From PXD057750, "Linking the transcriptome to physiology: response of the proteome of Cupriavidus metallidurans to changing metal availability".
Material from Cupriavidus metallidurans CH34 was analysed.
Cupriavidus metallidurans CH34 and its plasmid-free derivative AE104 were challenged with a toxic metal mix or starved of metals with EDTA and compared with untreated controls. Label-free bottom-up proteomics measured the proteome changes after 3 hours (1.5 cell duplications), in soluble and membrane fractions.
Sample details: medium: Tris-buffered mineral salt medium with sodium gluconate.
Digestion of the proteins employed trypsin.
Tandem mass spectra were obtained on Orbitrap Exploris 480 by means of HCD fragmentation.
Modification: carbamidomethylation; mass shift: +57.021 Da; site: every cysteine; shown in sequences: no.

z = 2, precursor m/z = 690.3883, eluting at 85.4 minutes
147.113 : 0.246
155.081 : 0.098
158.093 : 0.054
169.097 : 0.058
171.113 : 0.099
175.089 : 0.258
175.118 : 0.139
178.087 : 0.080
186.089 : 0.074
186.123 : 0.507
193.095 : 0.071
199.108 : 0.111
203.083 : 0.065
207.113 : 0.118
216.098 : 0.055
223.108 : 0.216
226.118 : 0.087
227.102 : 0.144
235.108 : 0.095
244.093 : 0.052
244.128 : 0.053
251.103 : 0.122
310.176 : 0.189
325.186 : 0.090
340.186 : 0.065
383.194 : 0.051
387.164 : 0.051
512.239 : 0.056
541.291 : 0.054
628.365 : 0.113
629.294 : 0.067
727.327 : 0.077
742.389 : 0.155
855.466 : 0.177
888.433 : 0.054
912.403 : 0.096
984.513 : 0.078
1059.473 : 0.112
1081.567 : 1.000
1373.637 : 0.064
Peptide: LGKPEILYYQR
Confidence: 0.99
Alternatives: none
Mods: none; Chemical formula: C65H102N16O17; Theoretical neutral mass: 1378.7609 Da; Share of listed intensity explained: 35%; Bonds covered: 7 of 10; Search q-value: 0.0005; Specificity: one end was not made by the enzyme; Residues whose order the peaks leave open: L1-G2, Y8-Q10
Fragment annotation:
147.113 : 0.246 n/a
155.081 : 0.098 n/a
158.093 : 0.054 y1-NH3+
169.097 : 0.058 n/a
171.113 : 0.099 b2+
175.089 : 0.258 n/a
175.118 : 0.139 y1+
178.087 : 0.080 n/a
186.089 : 0.074 n/a
186.123 : 0.507 n/a
193.095 : 0.071 n/a
199.108 : 0.111 n/a
203.083 : 0.065 n/a
207.113 : 0.118 n/a
216.098 : 0.055 n/a
223.108 : 0.216 n/a
226.118 : 0.087 n/a
227.102 : 0.144 n/a
235.108 : 0.095 n/a
244.093 : 0.052 n/a
244.128 : 0.053 n/a
251.103 : 0.122 n/a
310.176 : 0.189 n/a
325.186 : 0.090 n/a
340.186 : 0.065 internal-PEI
383.194 : 0.051 n/a
387.164 : 0.051 n/a
512.239 : 0.056 n/a
541.291 : 0.054 y8++
628.365 : 0.113 n/a
629.294 : 0.067 y4+
727.327 : 0.077 n/a
742.389 : 0.155 y5+
855.466 : 0.177 y6+
888.433 : 0.054 n/a
912.403 : 0.096 n/a
984.513 : 0.078 y7+
1059.473 : 0.112 n/a
1081.567 : 1.000 y8+
1373.637 : 0.064 n/a